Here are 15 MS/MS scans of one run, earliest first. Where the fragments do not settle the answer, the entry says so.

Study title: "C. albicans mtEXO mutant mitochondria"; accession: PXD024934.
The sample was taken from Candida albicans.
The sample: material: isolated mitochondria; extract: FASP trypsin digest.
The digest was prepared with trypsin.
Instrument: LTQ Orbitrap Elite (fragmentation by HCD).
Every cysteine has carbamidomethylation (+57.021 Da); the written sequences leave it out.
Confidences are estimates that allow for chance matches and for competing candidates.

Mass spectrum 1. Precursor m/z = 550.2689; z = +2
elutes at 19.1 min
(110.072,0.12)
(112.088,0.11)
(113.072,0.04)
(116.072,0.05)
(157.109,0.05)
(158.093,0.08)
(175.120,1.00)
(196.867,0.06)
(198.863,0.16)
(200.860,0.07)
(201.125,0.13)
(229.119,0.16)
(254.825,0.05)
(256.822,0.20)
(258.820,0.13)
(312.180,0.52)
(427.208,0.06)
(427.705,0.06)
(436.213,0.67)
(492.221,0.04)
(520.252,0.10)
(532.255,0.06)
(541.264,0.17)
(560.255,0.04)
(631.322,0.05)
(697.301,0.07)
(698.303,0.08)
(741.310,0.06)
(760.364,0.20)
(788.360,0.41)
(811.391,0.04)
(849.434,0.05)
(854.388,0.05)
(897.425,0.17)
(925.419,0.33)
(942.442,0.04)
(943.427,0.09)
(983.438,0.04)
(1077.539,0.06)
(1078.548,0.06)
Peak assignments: no ion series assigned
Best match: not identified

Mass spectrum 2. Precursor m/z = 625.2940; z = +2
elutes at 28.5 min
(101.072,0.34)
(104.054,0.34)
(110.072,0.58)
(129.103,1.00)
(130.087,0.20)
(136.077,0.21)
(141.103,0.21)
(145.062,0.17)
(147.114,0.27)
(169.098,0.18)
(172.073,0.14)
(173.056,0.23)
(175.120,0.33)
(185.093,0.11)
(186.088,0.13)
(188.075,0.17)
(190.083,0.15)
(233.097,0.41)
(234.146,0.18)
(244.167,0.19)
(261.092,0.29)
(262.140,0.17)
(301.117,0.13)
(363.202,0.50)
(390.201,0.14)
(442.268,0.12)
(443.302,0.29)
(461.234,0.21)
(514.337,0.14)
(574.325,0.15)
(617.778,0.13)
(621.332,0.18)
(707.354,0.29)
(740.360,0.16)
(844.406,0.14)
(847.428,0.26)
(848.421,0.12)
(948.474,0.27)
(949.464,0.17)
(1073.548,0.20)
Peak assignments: 101.072 is imm Q, 129.103 is y1-H2O+, 130.087 is y1-NH3+, 145.062 is a2+, 147.114 is y1+, 173.056 is b2+, 262.140 is y2+, 301.117 is b3+, 390.201 is y3+, 461.234 is y4+, 574.325 is y5+, 847.428 is y8+, 948.474 is y9+
Best match: DGQTGTDLAQDK via the M+1 peak
How sure: near certain, 99%

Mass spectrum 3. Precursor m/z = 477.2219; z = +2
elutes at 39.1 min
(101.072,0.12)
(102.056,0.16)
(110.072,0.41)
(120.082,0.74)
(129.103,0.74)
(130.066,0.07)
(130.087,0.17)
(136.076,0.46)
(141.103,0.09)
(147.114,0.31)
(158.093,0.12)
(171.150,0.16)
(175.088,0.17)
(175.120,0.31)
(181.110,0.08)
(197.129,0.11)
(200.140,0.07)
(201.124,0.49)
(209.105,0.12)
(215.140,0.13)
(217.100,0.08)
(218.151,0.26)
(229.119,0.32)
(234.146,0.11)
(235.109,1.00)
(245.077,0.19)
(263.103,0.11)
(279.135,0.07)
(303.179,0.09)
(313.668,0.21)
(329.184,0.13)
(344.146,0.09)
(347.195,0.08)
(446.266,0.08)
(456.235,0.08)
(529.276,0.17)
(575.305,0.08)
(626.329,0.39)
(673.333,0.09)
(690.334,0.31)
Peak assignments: 102.056 is imm E, 120.082 is imm F, 129.103 is y1-H2O+, 130.087 is y1-NH3+, 147.114 is y1+, 200.140 is y2-H2O+, 201.124 is y2-NH3+, 218.151 is y2+, 229.119 is internal EV, 235.109 is a2+, 245.077 is internal DE, 263.103 is b2+, 329.184 is y3-H2O+, 344.146 is internal DEV, 347.195 is y3+, 446.266 is y4+, 575.305 is y5+, 690.334 is y6+
Best match: DFDEVEAK via the M+1 peak
How sure: near certain, 99%

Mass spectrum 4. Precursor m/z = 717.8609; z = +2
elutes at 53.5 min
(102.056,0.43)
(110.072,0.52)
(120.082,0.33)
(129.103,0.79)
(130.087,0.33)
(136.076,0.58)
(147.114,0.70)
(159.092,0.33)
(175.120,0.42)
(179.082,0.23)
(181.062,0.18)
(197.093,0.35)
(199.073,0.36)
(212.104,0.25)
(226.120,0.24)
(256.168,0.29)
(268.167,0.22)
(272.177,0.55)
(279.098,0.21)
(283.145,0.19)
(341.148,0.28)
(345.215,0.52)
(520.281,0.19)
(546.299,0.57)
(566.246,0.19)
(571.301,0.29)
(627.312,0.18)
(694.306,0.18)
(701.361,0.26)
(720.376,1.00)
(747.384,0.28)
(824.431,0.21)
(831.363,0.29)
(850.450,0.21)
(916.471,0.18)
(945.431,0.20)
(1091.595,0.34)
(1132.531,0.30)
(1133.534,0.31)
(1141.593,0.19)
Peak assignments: 110.072 is imm H, 129.103 is y1-H2O+, 130.087 is y1-NH3+, 136.076 is imm Y, 147.114 is y1+, 256.168 is b3+, 566.246 is y5+, 694.306 is y6+, 831.363 is y7+
Best match: AAIYALHQMGCAK via the M+1 peak
How sure: likely, 80%

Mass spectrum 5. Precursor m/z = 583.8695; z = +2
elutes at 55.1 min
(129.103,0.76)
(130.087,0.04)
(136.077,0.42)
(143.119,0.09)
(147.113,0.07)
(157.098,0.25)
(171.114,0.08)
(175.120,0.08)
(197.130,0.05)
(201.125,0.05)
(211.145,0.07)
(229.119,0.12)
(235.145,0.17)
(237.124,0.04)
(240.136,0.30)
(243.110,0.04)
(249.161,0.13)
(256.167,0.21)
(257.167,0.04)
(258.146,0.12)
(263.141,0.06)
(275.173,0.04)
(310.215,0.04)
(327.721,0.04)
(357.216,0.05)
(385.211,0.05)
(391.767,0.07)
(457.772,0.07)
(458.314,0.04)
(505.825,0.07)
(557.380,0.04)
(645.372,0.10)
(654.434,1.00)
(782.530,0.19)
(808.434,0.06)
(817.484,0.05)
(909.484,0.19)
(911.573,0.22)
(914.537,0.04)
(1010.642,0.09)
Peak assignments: 129.103 is a2+, 143.119 is internal LG-CO, 157.098 is b2+, 171.114 is internal LG, 175.120 is y1+, 197.130 is internal PV, 201.125 is internal VE-CO, 229.119 is internal VE, 240.136 is internal EK-H2O, 256.167 is b3+, 258.146 is internal EK, 310.215 is internal PVL, 327.721 is y6++, 357.216 is a4+, 385.211 is b4+, 391.767 is y7++, 458.314 is y4+, 505.825 is y9++, 557.380 is y5+, 654.434 is y6+, 782.530 is y7+, 911.573 is y8+, 1010.642 is y9+
Best match: GVVEKPVLLGR
How sure: near certain, 99%

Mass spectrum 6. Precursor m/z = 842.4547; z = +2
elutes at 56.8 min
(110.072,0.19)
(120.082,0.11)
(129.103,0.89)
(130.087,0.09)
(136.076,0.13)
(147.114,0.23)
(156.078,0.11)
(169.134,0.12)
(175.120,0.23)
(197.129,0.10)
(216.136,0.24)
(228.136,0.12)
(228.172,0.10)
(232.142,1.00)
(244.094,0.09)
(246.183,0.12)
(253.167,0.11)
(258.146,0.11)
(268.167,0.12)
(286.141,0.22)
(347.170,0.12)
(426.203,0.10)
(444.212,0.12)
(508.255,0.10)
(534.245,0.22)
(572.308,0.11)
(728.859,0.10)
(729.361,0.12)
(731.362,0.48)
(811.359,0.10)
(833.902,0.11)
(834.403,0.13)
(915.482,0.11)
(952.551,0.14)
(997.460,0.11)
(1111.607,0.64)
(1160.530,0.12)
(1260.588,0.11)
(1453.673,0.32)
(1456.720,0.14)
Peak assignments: 129.103 is y1-H2O+, 130.087 is y1-NH3+, 147.114 is y1+, 228.172 is y2-H2O+, 244.094 is internal GDA, 246.183 is y2+, 258.146 is a3+, 268.167 is internal PVA, 286.141 is b3+, 426.203 is b5-H2O+, 444.212 is b5+, 572.308 is b6+, 731.362 is y7+, 915.482 is y9+, 952.551 is b10+, 1111.607 is y11+
Best match: LGDASKPVALPSGDEVK via the M+1 peak
How sure: very likely, 90%

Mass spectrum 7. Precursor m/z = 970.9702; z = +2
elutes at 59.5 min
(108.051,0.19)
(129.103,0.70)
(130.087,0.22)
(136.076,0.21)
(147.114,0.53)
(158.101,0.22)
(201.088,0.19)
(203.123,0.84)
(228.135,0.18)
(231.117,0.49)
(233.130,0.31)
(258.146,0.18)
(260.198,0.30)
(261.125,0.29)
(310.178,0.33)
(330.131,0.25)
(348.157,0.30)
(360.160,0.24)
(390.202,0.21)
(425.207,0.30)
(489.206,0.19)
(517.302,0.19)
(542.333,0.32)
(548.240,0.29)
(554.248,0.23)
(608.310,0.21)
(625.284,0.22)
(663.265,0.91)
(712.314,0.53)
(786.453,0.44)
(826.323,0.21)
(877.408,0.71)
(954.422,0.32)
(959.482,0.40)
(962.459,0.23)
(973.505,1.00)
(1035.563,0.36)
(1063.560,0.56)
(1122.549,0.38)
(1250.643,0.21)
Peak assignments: 129.103 is y1-H2O+, 130.087 is y1-NH3+, 136.076 is imm Y, 147.114 is y1+, 203.123 is a2+, 231.117 is b2+, 260.198 is y2+, 330.131 is internal EEA, 360.160 is b3+, 489.206 is b4+, 517.302 is y4+, 959.482 is y8+, 1122.549 is y9+, 1250.643 is y10+
Best match: MVEEAEKYAQQDQELK via the M+2 peak
How sure: near certain, 99%

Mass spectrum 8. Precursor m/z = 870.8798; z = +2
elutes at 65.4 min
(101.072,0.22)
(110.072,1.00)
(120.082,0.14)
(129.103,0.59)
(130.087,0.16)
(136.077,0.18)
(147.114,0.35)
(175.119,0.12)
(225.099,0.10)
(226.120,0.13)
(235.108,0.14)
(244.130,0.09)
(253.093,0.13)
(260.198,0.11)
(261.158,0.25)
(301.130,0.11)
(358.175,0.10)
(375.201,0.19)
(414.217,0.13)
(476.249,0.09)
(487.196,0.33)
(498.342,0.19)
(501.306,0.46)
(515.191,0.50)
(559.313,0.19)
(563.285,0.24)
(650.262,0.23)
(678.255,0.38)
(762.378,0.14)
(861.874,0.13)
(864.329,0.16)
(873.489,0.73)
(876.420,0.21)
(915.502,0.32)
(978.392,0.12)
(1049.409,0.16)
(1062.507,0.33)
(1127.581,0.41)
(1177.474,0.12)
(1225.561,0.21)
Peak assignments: 101.072 is imm Q, 110.072 is imm H, 120.082 is imm F, 129.103 is y1-H2O+, 130.087 is y1-NH3+, 136.077 is imm Y, 147.114 is y1+, 225.099 is internal DH-CO, 235.108 is a2+, 244.130 is y2-NH3+, 253.093 is internal DH, 261.158 is y2+, 301.130 is internal HY, 358.175 is y3-NH3+, 375.201 is y3+, 476.249 is y4+, 487.196 is a4+, 515.191 is b4+, 563.285 is y5+, 650.262 is a5+, 678.255 is b5+, 762.378 is y7+, 861.874 is prec-NH3++, 864.329 is b6+, 876.420 is y8+, 978.392 is b7+, 1049.409 is b8+, 1062.507 is y9+, 1177.474 is b9+, 1225.561 is y10+
Best match: DFDHYWNAQSTNNK via the M+1 peak
How sure: near certain, 99%

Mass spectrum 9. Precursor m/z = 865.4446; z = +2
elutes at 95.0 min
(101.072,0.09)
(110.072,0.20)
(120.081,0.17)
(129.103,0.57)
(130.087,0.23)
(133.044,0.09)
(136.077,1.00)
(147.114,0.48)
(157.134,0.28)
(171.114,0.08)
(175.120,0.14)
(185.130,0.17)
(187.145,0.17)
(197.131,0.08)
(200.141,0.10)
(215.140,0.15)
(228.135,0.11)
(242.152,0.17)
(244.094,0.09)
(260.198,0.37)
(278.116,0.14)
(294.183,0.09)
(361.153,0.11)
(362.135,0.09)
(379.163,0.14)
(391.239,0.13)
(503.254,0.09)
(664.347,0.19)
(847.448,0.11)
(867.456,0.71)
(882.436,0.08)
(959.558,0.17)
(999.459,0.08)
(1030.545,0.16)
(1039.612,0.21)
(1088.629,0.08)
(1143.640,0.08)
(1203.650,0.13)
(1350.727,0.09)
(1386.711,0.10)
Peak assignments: 120.081 is imm F, 129.103 is y1-H2O+, 130.087 is y1-NH3+, 136.077 is imm Y, 147.114 is y1+, 187.145 is internal TI-CO, 197.131 is internal TI-H2O, 215.140 is internal TI, 260.198 is y2+, 278.116 is b3+, 361.153 is b4-H2O+, 379.163 is b4+, 847.448 is y7+, 882.436 is b8+, 1088.629 is y9+, 1203.650 is y10+, 1350.727 is y11+
Best match: GGYTFDKLDEETILK via the M+1 peak
How sure: near certain, 99%

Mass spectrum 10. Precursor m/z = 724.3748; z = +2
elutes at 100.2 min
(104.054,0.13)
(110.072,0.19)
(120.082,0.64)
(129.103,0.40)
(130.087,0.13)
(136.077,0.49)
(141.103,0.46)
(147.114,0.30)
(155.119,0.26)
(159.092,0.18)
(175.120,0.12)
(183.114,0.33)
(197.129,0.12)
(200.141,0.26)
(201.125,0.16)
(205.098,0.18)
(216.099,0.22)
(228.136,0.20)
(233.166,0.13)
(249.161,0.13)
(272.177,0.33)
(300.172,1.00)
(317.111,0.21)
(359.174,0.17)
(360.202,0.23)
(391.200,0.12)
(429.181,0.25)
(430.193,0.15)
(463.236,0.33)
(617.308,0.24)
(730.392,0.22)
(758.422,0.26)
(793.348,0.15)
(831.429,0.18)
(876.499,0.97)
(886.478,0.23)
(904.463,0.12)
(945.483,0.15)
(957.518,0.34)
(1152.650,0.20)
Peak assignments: 104.054 is imm M, 129.103 is y1-H2O+, 130.087 is y1-NH3+, 147.114 is y1+, 317.111 is b3+, 430.193 is b4+, 904.463 is y8+
Best match: SDNILLNMDGNIK via the M+1 peak
How sure: toss-up, 60%

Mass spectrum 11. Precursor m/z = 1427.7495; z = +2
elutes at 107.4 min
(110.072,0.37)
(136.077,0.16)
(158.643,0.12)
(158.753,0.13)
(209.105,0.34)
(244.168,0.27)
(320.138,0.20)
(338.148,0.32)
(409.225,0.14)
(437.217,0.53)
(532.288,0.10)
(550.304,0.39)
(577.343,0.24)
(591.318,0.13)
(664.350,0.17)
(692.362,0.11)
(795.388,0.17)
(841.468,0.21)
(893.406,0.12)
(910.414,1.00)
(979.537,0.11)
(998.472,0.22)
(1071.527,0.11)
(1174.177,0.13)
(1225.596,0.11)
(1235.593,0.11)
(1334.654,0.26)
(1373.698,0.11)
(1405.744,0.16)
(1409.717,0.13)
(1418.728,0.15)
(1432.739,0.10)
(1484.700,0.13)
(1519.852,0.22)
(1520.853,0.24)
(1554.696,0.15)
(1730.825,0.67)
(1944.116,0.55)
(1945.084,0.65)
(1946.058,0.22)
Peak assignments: 110.072 is imm H, 209.105 is b2+, 320.138 is b3-H2O+, 338.148 is b3+, 409.225 is a4+, 437.217 is b4+, 532.288 is b5-H2O+, 550.304 is b5+, 591.318 is y5+, 664.350 is b6+, 795.388 is b7+, 841.468 is y7+, 893.406 is b8-NH3+, 910.414 is b8+, 1235.593 is b11+, 1334.654 is b12+, 1405.744 is y12-NH3+, 1418.728 is prec-NH3++, 1519.852 is y13+, 1520.853 is y13+ isotope, 1944.116 is y17+
Best match: HAEVINMDPEVVPLFAIHHISDNKK via the M+1 peak
How sure: very likely, 90%

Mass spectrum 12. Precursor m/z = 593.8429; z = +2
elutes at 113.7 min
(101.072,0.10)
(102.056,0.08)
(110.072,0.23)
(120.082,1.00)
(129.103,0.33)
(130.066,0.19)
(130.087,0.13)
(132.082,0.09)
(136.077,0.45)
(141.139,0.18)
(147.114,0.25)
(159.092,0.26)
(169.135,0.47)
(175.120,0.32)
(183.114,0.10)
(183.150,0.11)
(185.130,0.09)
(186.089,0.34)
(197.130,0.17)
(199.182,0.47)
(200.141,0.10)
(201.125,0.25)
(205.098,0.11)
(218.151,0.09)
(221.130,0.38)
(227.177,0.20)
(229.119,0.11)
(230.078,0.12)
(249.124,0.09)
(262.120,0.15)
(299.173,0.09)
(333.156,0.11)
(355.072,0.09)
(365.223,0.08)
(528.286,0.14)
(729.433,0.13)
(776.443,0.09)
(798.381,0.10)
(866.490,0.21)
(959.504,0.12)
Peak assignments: 120.082 is imm F, 129.103 is y1-H2O+, 130.087 is y1-NH3+, 136.077 is imm Y, 147.114 is y1+, 199.182 is a2+, 200.141 is y2-H2O+, 201.125 is y2-NH3+, 218.151 is y2+, 227.177 is b2+, 299.173 is internal LAN, 333.156 is internal ANF, 365.223 is y3+, 528.286 is y4+, 959.504 is y8+
Best match: ILANFVYFAK via the M+1 peak
How sure: near certain, 99%

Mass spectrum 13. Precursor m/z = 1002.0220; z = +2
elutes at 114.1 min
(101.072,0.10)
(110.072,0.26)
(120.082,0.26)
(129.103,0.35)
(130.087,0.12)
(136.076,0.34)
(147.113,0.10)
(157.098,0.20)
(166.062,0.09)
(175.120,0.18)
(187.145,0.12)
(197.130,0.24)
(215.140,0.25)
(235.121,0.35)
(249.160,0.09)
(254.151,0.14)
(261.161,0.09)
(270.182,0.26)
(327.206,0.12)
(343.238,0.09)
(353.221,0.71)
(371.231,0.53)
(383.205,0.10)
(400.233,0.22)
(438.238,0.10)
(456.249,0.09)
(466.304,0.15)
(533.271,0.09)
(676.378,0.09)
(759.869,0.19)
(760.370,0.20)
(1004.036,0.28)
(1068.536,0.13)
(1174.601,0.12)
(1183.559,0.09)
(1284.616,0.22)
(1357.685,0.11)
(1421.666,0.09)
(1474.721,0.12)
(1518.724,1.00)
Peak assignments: 101.072 is imm Q, 110.072 is imm H, 120.082 is imm F, 129.103 is a2+, 136.076 is imm Y, 157.098 is b2+, 175.120 is y1+, 187.145 is internal IT-CO, 197.130 is internal IT-H2O, 215.140 is internal IT, 235.121 is internal PH, 270.182 is b3+, 343.238 is a4+, 353.221 is b4-H2O+, 371.231 is b4+, 383.205 is y3-NH3+, 400.233 is y3+, 466.304 is b5-H2O+, 676.378 is y5+, 759.869 is y12++, 760.370 is y12++ isotope, 1068.536 is y8+, 1183.559 is y9+, 1284.616 is y10+, 1421.666 is y11+, 1518.724 is y12+
Best match: GVITIPHTDNMFYLPQR via the M+1 peak
How sure: near certain, 99%

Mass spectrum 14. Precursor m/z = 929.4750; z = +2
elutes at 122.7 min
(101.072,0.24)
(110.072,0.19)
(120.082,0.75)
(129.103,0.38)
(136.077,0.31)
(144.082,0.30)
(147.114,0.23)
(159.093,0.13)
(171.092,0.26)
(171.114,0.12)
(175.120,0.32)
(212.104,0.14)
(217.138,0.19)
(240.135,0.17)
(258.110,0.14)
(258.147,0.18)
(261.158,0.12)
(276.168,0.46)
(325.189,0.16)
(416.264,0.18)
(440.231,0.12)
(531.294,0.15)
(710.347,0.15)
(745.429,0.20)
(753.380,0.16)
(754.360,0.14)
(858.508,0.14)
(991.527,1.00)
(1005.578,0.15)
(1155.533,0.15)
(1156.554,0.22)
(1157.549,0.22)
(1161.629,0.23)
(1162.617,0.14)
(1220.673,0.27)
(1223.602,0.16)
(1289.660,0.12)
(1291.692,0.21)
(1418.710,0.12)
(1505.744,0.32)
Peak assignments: 101.072 is imm Q, 120.082 is imm F, 175.120 is y1+, 416.264 is y3+, 531.294 is y4+, 745.429 is y6+, 858.508 is y7+, 1005.578 is y8+, 1220.673 is y10+
Best match: SSFNEASQFLTIDQIR via the M+2 peak
How sure: near certain, 98%

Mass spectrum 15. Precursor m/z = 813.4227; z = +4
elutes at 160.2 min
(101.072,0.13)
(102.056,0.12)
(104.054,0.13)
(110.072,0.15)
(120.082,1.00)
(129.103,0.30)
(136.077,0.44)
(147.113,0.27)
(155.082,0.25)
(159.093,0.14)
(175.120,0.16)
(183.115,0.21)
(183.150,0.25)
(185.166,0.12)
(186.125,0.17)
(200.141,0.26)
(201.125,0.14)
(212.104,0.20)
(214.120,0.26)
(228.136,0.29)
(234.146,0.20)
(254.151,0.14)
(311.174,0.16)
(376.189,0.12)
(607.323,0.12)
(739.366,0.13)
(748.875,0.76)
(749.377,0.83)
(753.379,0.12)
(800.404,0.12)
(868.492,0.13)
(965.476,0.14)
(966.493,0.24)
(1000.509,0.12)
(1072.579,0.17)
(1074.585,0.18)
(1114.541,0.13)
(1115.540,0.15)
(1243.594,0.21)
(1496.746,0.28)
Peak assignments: 102.056 is imm E, 110.072 is imm H, 120.082 is imm F, 129.103 is y1-H2O+, 147.113 is y1+, 155.082 is internal PG, 183.115 is internal LS-H2O, 186.125 is internal NV-CO, 200.141 is a2+, 201.125 is internal LS, 212.104 is internal NP, 214.120 is internal NV, 228.136 is b2+, 234.146 is y2+, 254.151 is internal VPG, 311.174 is internal PNV, 376.189 is internal LFD, 748.875 is y15++, 749.377 is y15++ isotope, 966.493 is b9+, 1000.509 is y9+, 1115.540 is y10+, 1243.594 is y12+, 1496.746 is y15+
Best match: LNPNVDELALFDVVNVPGVGADLSHINSDSK via the M+2 peak
How sure: very likely, 85%